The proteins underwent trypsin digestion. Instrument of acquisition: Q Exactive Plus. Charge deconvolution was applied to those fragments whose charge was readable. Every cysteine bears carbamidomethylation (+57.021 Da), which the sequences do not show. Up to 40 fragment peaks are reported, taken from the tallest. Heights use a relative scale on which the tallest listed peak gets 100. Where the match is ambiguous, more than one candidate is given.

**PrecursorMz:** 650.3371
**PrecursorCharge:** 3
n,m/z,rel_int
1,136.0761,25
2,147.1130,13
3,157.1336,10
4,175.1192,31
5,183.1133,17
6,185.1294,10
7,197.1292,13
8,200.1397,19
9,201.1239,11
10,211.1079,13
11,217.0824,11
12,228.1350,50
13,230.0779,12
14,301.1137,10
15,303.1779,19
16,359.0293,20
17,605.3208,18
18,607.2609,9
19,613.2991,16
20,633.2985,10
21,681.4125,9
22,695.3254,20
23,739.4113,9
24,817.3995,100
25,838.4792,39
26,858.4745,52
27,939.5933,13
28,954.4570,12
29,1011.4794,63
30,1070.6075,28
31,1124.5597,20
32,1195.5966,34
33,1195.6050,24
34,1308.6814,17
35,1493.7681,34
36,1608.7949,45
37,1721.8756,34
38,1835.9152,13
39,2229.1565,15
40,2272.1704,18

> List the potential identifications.
INLN[Deamidated]GGAIALGHPLGCSGAR (very likely, 95%)

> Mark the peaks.
internal-AI-CO 157.1336, y1+ 175.1192, internal-AI 185.1294, a2+ 200.1397, b2-NH3+ 211.1079, b2+ 228.1350, internal-N[Deamidated]GG 230.0779, internal-N[Deamidated]GGA 301.1137, y3+ 303.1779, y6+ 607.2609, y8+ 817.3995, y9+ 954.4570, y10+ 1011.4794, y11+ 1124.5597, y12+ 1195.5966, y13+ 1308.6814, y16+ 1493.7681, y17+ 1608.7949, y18+ 1721.8756, y19+ 1835.9152

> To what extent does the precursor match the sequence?
Theory gives m/z 650.3389; the error is then -2.8 ppm.

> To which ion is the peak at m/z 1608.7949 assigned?
The peak at m/z 1608.7949 comes from y17+, that is, the last 17 residues (NGGAIALGHPLGCSGAR), charge 1+.